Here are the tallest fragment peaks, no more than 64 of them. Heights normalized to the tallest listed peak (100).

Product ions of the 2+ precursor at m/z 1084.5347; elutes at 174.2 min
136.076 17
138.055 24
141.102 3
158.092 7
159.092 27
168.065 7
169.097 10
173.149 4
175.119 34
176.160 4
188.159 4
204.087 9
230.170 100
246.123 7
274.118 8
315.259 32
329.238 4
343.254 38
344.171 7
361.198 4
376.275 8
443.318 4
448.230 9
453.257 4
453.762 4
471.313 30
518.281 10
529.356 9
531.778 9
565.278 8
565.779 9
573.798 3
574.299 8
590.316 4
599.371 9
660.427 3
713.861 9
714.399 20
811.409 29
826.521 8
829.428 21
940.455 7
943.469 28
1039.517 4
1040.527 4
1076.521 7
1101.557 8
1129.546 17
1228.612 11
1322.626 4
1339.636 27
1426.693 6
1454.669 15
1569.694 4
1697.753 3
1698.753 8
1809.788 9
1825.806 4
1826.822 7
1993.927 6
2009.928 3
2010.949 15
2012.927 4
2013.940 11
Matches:
  (+229.16)-LQQDDNWVESYLSWR (99%)
Molecular formula: C95[13C]4H143N24[15N]O30 | Calculated mass: 2167.0537 Da | Measured neutral mass: 2167.055 Da
Annotated peaks:
136.076	immonium Y
158.092	y1-NH3
159.092	immonium W
175.119	y1
230.170	whole tag
246.123	int SW-CO
274.118	int SW
315.259	a1
343.254	b1
344.171	y2-NH3
361.198	y2
443.318	a2
448.230	y3
471.313	b2
599.371	b3
714.399	b4
811.409	y6
829.428	b5
940.455	y7
943.469	b6
1039.517	y8
1040.527	y8 isotope
1101.557	a7
1129.546	b7
1228.612	b8
1322.626	y10-NH3
1339.636	y10
1454.669	y11
1569.694	y12
1697.753	y13
1825.806	y14
1826.822	y14 isotope

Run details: Source organism: Homo sapiens. Proteins were subjected to digestion with trypsin. Spectra were acquired by HCD fragmentation; the instrument was Q Exactive.